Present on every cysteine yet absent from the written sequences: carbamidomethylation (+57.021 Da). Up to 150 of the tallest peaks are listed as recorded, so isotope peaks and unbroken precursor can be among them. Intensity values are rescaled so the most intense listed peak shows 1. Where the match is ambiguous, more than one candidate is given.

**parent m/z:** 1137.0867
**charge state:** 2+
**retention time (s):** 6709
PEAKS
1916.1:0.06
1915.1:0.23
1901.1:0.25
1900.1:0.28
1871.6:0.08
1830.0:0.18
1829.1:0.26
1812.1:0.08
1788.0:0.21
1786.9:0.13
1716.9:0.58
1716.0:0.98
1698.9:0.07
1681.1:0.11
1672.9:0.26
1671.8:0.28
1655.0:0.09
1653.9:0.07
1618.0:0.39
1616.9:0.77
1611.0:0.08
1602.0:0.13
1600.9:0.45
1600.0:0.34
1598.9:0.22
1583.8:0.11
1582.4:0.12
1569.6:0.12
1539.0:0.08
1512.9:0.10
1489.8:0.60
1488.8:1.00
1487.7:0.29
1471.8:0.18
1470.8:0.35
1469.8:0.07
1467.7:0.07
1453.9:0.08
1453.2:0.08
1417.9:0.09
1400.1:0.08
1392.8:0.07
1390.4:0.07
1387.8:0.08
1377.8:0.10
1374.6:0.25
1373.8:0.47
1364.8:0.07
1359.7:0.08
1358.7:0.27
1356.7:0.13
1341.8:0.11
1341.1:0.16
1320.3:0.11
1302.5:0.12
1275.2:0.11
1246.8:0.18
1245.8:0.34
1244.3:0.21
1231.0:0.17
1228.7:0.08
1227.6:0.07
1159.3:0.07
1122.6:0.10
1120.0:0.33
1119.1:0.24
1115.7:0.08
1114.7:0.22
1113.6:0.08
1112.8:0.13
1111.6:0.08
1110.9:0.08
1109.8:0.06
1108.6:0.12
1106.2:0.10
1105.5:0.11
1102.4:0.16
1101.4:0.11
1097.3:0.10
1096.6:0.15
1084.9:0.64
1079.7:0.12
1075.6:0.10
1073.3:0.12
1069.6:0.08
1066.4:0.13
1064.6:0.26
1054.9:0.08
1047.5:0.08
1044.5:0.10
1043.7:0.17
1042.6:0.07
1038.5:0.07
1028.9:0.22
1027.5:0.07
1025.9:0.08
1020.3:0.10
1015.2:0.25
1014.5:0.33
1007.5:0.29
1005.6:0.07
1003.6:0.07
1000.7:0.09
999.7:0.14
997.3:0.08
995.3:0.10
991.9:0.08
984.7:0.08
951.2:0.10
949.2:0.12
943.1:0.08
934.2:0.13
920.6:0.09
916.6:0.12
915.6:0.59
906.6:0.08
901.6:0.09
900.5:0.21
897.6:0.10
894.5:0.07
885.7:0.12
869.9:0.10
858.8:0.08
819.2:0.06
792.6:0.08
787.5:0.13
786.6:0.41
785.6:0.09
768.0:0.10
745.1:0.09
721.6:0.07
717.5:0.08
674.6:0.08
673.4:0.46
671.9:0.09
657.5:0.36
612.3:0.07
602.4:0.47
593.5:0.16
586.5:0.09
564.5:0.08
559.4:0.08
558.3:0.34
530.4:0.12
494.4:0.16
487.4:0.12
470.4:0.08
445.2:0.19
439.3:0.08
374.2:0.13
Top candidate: M[Oxidation]IIAIVQDQDSQELADQLVK 0.99
Molecular formula: C97H165N25O35S
Monoisotopic mass: 2272.1621 Da
Mass error: -1.4 ppm
Matched intensity: 56%
Cleavages seen: 14 of 19
Protein: Uncharacterized protein (NWMN_0447, A0A0H3K740)
Location: 3-22
Species: Staphylococcus aureus
Precursor neutral mass: 2272.159 Da
Order not shown by the fragments: M1-I3, D10-S11, L18-K20
Marked peaks: 487.4 [y4]; 602.4 [y5]; 673.4 [y6]; 786.6 [y7]; 915.6 [y8]; 1043.7 [y9]; 1245.8 [y11]; 1373.8 [y12]; 1488.8 [y13]; 745.1 [y13^2+]; 1616.9 [y14]; 1716.0 [y15]; 858.8 [y15^2+]; 1829.1 [y16]; 1900.1 [y17]; 374.2 [b3]; 445.2 [b4]; 558.3 [b5]; 657.5 [b6]; 785.6 [b7]; 900.5 [b8]; 1358.7 [b12]; 1487.7 [b13]; 1600.9 [b14]; 1671.8 [b15]; 1786.9 [b16]; 1915.1 [b17]; 470.4 [y4-17]; 897.6 [y8-18]; 1227.6 [y11-18]; 1356.7 [y12-17]; 1598.9 [y14-18]; 1698.9 [y15-17]; 1812.1 [y16-17]; 1341.8 [b12-17]; 1469.8 [b13-18]; 1583.8 [b14-17]; 1653.9 [b15-18]; 530.4 [a5]; 1470.8 [b13-17 or y13-18]; 559.4 [b5 isotope]; 674.6 [y6 isotope]; 787.5 [y7 isotope]; 901.6 [b8 isotope]; 916.6 [y8 isotope]; 1246.8 [y11 isotope]; 1359.7 [b12 isotope]; 1374.6 [y12 isotope]; 1489.8 [y13 isotope]; 1602.0 [b14 isotope]; 1618.0 [y14 isotope]; 1672.9 [b15 isotope]; 1716.9 [y15 isotope]; 1830.0 [y16 isotope]; 1901.1 [y17 isotope]; 1916.1 [b17 isotope]

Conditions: Derived from Staphylococcus aureus subsp. aureus str. Newman. Experimental condition: strain: Newman; material: cells; medium: chemically defined medium without methionine; treatment: methionine addition after methionine deprivation; dose: 10 mM methionine; time: 60 min after methionine addition; method: Orbitrap Elite, label-free. Peptides were generated by digestion with trypsin. MS/MS fragmentation: CID. Fragments were measured at unit resolution, so match them within 0.5 m/z.